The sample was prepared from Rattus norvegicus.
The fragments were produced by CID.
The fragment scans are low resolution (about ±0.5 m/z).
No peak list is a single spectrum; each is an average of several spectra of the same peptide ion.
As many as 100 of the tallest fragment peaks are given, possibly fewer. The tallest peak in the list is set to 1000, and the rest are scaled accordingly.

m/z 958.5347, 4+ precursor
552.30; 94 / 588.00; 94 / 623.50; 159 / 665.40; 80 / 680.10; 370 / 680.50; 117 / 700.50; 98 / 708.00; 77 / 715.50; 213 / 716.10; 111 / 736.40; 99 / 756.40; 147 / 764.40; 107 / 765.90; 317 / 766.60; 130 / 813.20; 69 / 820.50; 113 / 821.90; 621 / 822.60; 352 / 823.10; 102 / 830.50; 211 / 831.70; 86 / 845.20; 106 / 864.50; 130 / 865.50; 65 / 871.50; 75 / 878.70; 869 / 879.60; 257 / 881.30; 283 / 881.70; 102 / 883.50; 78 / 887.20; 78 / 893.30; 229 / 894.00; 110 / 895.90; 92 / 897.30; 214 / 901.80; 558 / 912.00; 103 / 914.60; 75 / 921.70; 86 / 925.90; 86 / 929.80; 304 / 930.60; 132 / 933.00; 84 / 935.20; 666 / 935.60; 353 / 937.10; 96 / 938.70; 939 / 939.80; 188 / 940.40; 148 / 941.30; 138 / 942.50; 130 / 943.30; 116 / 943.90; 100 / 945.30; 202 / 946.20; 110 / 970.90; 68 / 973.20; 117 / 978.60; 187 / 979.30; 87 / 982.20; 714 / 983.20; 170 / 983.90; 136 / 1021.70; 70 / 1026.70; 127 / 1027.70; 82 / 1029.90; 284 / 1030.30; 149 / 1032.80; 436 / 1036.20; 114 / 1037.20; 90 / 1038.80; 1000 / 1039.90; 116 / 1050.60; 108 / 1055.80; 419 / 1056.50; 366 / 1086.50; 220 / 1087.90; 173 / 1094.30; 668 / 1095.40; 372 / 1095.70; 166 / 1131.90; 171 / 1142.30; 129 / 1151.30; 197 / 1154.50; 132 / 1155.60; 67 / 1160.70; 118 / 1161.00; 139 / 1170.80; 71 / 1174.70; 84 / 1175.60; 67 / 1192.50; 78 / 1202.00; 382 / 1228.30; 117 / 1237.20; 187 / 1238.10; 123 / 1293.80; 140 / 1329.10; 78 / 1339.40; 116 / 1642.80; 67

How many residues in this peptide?
34 residues.

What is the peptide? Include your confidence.
LDPLIIAFDRPFLMIISDTETAIAPFLAKIFNPK (99%)

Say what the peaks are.
b5+	552.30
y11++	623.50
b6+	665.40
y12++	680.10
y13++	715.50
b7+	736.40
b13++	756.40
y14++	765.90
b14++	821.90
y15++	830.50
b15++	878.70
b8+	883.50
b16++	935.20
y17++	938.70
b17++	978.60
y18++	982.20
y27+++	1032.80
b18++	1036.20
y19++	1038.80
y28+++	1056.50
y29+++	1094.30
y30+++	1131.90
b20-H2O++	1142.30
b20++	1151.30
b10+	1154.50
b10+ 13C	1155.60
y21++	1161.00
y10+	1174.70
y10+ 13C	1175.60
b21++ or y32+++	1202.00
b22++	1237.20
b23++	1293.80
b24++	1329.10
y24++	1339.40

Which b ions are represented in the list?
b5, b6, b7, b8, b10, b13, b14, b15, b16, b17, b18, b20, b22, b23 and b24.

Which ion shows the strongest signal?
The ion observed at m/z 1038.80 is y19++. It represents the last 19 residues (ISDTETAIAPFLAKIFNPK), charge 2+.

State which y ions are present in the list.
y10, y11, y12, y13, y14, y15, y17, y18, y19, y21, y24, y27, y28, y29 and y30.

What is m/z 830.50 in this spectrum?
At m/z 830.50: y15++, corresponding to the last 15 residues (ETAIAPFLAKIFNPK), charge 2+.